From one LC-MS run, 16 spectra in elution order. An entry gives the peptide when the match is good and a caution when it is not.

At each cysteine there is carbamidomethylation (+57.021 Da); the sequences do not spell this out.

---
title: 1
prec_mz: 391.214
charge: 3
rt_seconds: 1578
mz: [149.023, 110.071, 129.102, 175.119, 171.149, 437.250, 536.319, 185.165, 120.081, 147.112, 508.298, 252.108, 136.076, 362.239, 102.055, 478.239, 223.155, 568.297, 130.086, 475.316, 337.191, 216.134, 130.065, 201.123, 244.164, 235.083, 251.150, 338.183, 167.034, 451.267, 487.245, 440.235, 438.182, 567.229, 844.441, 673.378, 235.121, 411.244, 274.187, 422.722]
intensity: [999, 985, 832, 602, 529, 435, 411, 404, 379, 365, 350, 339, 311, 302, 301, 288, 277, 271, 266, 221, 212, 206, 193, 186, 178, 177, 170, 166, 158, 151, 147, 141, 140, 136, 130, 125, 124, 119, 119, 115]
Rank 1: VVEGNHVVYR
Certainty: 99%
Could also be: none
Explained intensity: 40% | Protein: Cytohesin-3 (CYTH3, O43739) | Observed mass: 1170.620 Da
Identified fragments: y1 175.119; y2 338.183; y3 437.250; y4 536.319; y5 673.378; y5²⁺ 337.191; y7 844.441; y7²⁺ 422.722; y8²⁺ 487.245; y8-H2O²⁺ 478.239; a2 171.149; E immonium 102.055; H immonium 110.071; Y immonium 136.076

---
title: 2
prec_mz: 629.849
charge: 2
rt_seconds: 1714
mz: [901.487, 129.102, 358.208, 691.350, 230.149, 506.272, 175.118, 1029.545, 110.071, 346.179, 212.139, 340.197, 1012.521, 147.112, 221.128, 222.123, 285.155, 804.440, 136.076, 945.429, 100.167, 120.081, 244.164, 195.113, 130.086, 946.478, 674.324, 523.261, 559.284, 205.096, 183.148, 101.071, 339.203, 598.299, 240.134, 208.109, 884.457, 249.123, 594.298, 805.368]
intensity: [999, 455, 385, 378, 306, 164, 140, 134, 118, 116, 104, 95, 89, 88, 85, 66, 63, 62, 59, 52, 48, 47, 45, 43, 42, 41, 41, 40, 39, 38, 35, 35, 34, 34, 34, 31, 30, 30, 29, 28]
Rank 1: TKQPIPAAYNR
Certainty: 99%
Could also be: none
Explained intensity: 66% | Protein: Parafibromin (CDC73, Q6P1J9) | Observed mass: 1257.683 Da
Identified fragments: y1 175.118; y4 523.261; y5 594.298; y6 691.350; y6²⁺ 346.179; y7 804.440; y8 901.487; y9 1029.545; b2 230.149; b3 358.208; y6-NH3 674.324; y8-NH3 884.457; y9-NH3 1012.521; b2-H2O 212.139; b3-H2O 340.197; PAA internal 240.134; QPI internal 339.203; Q immonium 101.071; Y immonium 136.076

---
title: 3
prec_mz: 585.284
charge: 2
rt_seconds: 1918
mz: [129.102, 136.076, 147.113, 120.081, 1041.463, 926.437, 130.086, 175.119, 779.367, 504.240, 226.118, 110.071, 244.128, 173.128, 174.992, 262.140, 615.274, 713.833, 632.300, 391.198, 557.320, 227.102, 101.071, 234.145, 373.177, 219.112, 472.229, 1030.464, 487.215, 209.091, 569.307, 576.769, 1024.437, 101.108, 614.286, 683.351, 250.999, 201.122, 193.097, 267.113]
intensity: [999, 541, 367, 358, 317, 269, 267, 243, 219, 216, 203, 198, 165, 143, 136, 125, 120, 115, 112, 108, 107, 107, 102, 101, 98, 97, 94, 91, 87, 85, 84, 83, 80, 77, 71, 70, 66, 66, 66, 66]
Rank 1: KDFFQNQDK
Certainty: 99%
Could also be: none
Explained intensity: 64% | Protein: Cytosolic endo-beta-N-acetylglucosaminidase (ENGASE, Q8NFI3) | Observed mass: 1168.553 Da
Identified fragments: y1 147.113; y2 262.140; y4 504.240; y5 632.300; y6 779.367; y7 926.437; y8 1041.463; b2 244.128; b3 391.198; y1-H2O 129.102; y1-NH3 130.086; y4-NH3 487.215; y5-H2O 614.286; y5-NH3 615.274; y8-NH3 1024.437; b2-H2O 226.118; b2-NH3 227.102; a1 101.108; precursor-NH3²⁺ 576.769; Q immonium 101.071; F immonium 120.081

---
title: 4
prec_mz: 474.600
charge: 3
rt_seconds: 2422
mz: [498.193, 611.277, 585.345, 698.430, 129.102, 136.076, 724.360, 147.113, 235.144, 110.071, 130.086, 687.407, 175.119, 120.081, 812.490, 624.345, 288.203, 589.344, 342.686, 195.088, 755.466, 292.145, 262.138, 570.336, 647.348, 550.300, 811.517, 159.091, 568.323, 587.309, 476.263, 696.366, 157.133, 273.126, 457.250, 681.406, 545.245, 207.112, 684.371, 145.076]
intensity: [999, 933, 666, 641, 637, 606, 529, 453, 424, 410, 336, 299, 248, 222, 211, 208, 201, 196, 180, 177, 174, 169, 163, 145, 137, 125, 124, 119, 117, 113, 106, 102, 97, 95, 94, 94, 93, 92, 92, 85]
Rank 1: (pyro)-QRDDILINRPAK
Certainty: 90%
Could also be: none
Explained intensity: 52% | Protein: U3 small nucleolar RNA-associated protein 15 homolog (UTP15, Q8TED0) | Observed mass: 1420.778 Da
Identified fragments: y1 147.113; y5 585.345; y6 698.430; y7 811.517; b4 498.193; b5 611.277; b6 724.360; y1-H2O 129.102; y1-NH3 130.086; y5-NH3 568.323; y6-NH3 681.406; a6 696.366

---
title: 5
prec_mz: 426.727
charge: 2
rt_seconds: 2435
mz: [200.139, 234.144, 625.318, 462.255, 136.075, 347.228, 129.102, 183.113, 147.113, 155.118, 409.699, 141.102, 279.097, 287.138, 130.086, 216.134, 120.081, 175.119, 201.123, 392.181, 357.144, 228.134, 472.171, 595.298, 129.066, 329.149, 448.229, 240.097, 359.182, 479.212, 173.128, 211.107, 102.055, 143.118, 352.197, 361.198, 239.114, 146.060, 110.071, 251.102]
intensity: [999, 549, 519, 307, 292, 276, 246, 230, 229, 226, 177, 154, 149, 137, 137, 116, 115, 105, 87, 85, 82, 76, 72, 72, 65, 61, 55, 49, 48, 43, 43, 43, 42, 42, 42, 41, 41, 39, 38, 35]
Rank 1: NIYDISK
Certainty: 98%
Could also be: none
Explained intensity: 72% | Protein: Metastasis-associated protein MTA1 (MTA1, Q13330) | Observed mass: 851.439 Da
Identified fragments: y1 147.113; y2 234.144; y3 347.228; y4 462.255; y5 625.318; b2 228.134; y1-H2O 129.102; y1-NH3 130.086; y2-H2O 216.134; b2-NH3 211.107; a2 200.139; IS-CO internal 173.128; IS-H2O internal 183.113; IS internal 201.123; YD-CO internal 251.102; YD internal 279.097; IYD internal 392.181; YDIS internal 479.212; Y immonium 136.075

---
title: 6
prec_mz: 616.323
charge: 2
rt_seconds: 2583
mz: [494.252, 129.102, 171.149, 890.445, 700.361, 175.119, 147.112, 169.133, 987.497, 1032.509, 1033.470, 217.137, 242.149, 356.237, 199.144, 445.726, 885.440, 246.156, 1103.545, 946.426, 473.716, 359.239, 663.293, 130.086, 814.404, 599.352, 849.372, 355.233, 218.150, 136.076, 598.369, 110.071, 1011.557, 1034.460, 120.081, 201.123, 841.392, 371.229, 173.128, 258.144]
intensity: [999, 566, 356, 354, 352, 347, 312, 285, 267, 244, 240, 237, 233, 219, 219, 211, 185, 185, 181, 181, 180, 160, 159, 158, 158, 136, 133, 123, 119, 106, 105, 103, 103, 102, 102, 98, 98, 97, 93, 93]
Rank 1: KAFANPEDALR
Certainty: 99%
Could also be: none
Explained intensity: 20% | Protein: Prostaglandin E synthase (PTGES, O14684) | Observed mass: 1230.631 Da
Identified fragments: y1 175.119; y3 359.239; y6 700.361; y7 814.404; y8 885.440; y9 1032.509; y10 1103.545; F immonium 120.081

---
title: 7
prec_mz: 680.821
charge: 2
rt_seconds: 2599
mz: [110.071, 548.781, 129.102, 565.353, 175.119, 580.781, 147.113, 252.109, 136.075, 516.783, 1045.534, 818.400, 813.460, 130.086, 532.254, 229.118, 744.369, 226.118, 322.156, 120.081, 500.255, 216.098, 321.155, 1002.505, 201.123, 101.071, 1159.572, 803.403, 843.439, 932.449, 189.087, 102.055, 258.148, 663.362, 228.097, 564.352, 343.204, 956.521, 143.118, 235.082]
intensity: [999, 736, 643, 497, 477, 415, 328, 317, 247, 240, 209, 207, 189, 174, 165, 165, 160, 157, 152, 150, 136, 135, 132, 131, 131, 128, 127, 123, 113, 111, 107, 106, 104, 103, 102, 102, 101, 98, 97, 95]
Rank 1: HNLELTMAEM(ox)R
Certainty: 70%
Could also be: HNLELTM(ox)AEMR (20%)
The site of the modification is ambiguous.
Protein: MYND-type zinc finger-containing chromatin reader ZMYND8 (ZMYND8, Q9ULU4) | Observed mass: 1359.627 Da
Identified fragments (best match): y1 175.119; y2 322.156; b2 252.109; y7-CH4SO 803.403; y8-CH4SO 932.449; y9-CH4SO 1045.534; y10-CH4SO 1159.572; b2-NH3 235.082; E immonium 102.055; H immonium 110.071

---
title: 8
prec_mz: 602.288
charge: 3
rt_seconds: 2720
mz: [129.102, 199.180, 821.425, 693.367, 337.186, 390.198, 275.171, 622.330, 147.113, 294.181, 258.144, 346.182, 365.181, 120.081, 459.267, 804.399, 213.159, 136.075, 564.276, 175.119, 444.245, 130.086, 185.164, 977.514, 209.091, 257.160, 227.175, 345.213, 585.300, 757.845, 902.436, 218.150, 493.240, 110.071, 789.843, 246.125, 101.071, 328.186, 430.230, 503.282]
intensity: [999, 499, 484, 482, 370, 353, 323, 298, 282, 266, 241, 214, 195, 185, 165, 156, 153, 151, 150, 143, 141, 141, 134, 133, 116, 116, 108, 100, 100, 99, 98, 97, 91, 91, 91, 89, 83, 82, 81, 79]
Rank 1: LLSNM(ox)EAQHNDLEFK
Certainty: 90%
Could also be: none
Explained intensity: 36% | Protein: Golgin subfamily A member 4 (GOLGA4, Q13439) | Observed mass: 1803.842 Da
Identified fragments: y1 147.113; y2 294.181; y7 902.436; y13²⁺ 789.843; b2 227.175; y1-H2O 129.102; y1-NH3 130.086; y13-CH4SO²⁺ 757.845; a2 199.180; Q immonium 101.071; H immonium 110.071; F immonium 120.081

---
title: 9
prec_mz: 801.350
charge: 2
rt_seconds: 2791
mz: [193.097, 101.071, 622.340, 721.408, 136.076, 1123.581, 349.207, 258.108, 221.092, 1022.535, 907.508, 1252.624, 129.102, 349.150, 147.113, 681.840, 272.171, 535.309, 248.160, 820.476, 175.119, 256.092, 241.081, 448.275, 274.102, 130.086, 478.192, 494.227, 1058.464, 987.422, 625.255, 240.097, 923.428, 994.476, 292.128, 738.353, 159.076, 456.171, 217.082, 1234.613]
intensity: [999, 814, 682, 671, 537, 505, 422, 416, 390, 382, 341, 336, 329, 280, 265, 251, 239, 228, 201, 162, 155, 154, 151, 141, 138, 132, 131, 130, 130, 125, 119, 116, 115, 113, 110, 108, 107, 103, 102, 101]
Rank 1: GTDAAQAAQYMAM(ox)EK
Certainty: 85%
Could also be: none
Explained intensity: 27% | Protein: Sickle tail protein homolog (KIAA1217, Q5T5P2) | Observed mass: 1600.685 Da
Identified fragments: y1 147.113; y4 494.227; y8 987.422; y9 1058.464; b2 159.076; b3 274.102; y1-H2O 129.102; y1-NH3 130.086; y8-CH4SO 923.428; b3-H2O 256.092; Q immonium 101.071; Y immonium 136.076
Likely co-fragmented peptide: GYQETDSVVSSVTTK/2 at m/z 800.89, with b2 221.092; y2 248.160; b3 349.150; y3 349.207; y4 448.275; b4 478.192; y5 535.309; y6 622.340; y7 721.408; y8 820.476; y9 907.508; y10 1022.535; y11 1123.581; y12 1252.624

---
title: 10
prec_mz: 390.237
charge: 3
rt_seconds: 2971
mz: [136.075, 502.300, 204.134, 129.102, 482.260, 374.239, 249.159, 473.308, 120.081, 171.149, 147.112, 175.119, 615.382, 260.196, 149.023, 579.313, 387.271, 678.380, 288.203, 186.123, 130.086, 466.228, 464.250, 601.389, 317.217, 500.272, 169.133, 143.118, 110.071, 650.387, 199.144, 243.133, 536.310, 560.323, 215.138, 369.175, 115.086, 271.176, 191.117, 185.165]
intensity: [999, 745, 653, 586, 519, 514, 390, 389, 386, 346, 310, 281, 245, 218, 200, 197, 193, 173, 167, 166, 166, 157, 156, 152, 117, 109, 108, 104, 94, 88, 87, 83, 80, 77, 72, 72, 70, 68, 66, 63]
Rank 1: EEKLPVVGIGK
Certainty: 99%
Could also be: none
Explained intensity: 41% | Protein: tRNA:m(4)X modification enzyme TRM13 homolog (TRMT13, Q9NUP7) | Observed mass: 1167.689 Da
Identified fragments: y1 147.112; y2 204.134; y3 317.217; y4 374.239; y5 473.308; b4 500.272; y1-H2O 129.102; y1-NH3 130.086; y2-H2O 186.123; b3-H2O 369.175; b4-H2O 482.260; b5-H2O 579.313; b6-H2O 678.380

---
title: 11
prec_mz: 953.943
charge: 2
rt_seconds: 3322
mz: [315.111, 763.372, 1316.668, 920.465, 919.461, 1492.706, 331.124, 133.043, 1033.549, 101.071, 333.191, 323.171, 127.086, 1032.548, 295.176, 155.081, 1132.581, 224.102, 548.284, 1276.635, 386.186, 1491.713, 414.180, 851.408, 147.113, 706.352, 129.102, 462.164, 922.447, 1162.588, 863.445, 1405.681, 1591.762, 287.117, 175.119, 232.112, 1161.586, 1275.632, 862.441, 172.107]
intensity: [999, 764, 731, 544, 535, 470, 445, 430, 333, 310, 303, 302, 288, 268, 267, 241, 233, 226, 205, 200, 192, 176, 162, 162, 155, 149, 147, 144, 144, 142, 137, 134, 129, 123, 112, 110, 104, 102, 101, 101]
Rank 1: SDQMEPSPLASSLSDTNK
Certainty: 90%
Could also be: none
Explained intensity: 23% | Protein: Nuclear receptor coactivator 2 (NCOA2, Q15596) | Observed mass: 1905.871 Da
Identified fragments: y1 147.113; y8 851.408; y9 922.447; y11 1132.581; y13 1316.668; b3 331.124; b4 462.164; y1-H2O 129.102; Q immonium 101.071

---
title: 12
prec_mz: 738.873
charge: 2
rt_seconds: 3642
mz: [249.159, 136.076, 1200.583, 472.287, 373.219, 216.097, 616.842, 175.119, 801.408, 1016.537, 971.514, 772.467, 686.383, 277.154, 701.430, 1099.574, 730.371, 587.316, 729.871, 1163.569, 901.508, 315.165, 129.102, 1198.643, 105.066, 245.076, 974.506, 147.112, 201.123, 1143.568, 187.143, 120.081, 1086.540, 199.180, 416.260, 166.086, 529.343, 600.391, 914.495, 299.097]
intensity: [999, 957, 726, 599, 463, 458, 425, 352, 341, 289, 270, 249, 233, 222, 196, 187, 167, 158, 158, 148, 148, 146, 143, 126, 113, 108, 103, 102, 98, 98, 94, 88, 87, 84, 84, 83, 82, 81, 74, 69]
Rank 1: YLGGDGLDVDVPTR
Certainty: 99%
Could also be: none
Explained intensity: 61% | Protein: Sphingolipid delta(4)-desaturase/C4-monooxygenase DES2 (DEGS2, Q6QHC5) | Observed mass: 1475.731 Da
Identified fragments: y1 175.119; y3 373.219; y4 472.287; y5 587.316; y6 686.383; y7 801.408; y8 914.495; y9 971.514; y10 1086.540; y11 1143.568; y12 1200.583; b2 277.154; a2 249.159; precursor-H2O²⁺ 729.871; Y immonium 136.076; precursor-H2O²⁺ 13C 730.371

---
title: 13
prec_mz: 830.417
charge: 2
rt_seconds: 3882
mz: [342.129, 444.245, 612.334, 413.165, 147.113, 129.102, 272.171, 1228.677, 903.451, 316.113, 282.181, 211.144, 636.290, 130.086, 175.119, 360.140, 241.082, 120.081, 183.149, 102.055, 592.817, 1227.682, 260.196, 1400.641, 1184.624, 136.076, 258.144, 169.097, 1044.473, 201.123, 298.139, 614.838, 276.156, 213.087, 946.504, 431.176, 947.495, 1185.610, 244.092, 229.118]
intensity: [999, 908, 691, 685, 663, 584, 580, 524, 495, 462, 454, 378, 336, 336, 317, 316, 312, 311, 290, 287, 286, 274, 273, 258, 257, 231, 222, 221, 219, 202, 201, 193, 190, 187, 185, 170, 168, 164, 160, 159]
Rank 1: WRSEIEQDIQDLK
Certainty: 90%
Could also be: none
Explained intensity: 19% | Protein: Ubiquitin carboxyl-terminal hydrolase 28 (USP28, Q96RU2) | Observed mass: 1658.819 Da
Identified fragments: y1 147.113; y2 260.196; b8 1044.473; b11 1400.641; y1-H2O 129.102; y1-NH3 130.086; E immonium 102.055

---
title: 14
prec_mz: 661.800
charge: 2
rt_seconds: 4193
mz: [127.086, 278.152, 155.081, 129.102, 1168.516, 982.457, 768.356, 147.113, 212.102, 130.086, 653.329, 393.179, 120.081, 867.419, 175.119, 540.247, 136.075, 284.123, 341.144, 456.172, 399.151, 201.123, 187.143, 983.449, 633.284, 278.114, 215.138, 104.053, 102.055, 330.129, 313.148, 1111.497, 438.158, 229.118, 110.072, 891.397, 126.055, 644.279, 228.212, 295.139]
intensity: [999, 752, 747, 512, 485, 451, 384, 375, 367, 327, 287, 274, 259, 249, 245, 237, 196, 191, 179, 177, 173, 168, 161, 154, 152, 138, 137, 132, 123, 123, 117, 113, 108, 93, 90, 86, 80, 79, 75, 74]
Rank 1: GPGEDVDLFDMK
Certainty: 99%
Could also be: none
Explained intensity: 85% | Protein: Centromere protein N (CENPN, Q96H22) | Observed mass: 1321.585 Da
Identified fragments: y1 147.113; y2 278.152; y3 393.179; y4 540.247; y5 653.329; y6 768.356; y7 867.419; y8 982.457; y9 1111.497; y10 1168.516; y11²⁺ 633.284; b2 155.081; b3 212.102; b4 341.144; b5 456.172; y1-H2O 129.102; y1-NH3 130.086; b5-H2O 438.158; a2 127.086; a4 313.148; DL-CO internal 201.123; DL internal 229.118; PGE internal 284.123; DVD internal 330.129; PGED internal 399.151; E immonium 102.055; M immonium 104.053; F immonium 120.081

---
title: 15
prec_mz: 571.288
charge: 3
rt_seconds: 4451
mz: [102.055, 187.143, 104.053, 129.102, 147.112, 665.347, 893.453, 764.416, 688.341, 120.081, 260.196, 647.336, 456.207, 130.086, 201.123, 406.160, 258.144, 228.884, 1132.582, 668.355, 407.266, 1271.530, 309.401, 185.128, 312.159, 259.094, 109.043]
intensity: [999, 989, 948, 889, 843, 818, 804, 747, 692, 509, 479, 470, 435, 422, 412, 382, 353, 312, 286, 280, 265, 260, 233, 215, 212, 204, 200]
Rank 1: TLKEDTMEVEEFLK
Certainty: 99%
Could also be: none
Explained intensity: 78% | Observed mass: 1710.842 Da
Identified fragments: y1 147.112; y2 260.196; y3 407.266; y5 665.347; y6 764.416; y7 893.453; b6 688.341; y1-H2O 129.102; y1-NH3 130.086; y5-H2O 647.336; a2 187.143; KE internal 258.144; EEF internal 406.160; E immonium 102.055; M immonium 104.053; F immonium 120.081

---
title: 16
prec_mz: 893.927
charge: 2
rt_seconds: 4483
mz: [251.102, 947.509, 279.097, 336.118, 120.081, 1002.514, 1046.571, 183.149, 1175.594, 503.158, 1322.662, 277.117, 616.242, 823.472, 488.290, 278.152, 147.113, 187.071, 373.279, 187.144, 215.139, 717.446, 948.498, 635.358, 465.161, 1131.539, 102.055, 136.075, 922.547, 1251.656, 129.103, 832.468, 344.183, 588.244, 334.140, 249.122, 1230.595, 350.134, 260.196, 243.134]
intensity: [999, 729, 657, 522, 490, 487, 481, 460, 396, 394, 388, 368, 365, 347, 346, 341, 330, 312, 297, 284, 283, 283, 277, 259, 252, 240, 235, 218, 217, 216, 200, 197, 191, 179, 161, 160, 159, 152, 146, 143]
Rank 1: DYGEFEVDDGTSVLLK
Certainty: 99%
Could also be: none
Explained intensity: 55% | Protein: DNA replication complex GINS protein PSF1 (GINS1, Q14691) | Observed mass: 1785.839 Da
Identified fragments: y1 147.113; y2 260.196; y3 373.279; y7 717.446; y8 832.468; y9 947.509; y10 1046.571; b2 279.097; b3 336.118; b4 465.161; y1-H2O 129.103; a2 251.102; GE internal 187.071; EF-CO internal 249.122; EF internal 277.117; GEF internal 334.140; YGE internal 350.134; E immonium 102.055; F immonium 120.081; Y immonium 136.075

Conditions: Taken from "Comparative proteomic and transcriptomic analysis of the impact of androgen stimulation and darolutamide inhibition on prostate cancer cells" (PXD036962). Source organism: Homo sapiens. Cleaved with trypsin. Recorded with HCD fragmentation (instrument: Q Exactive Plus).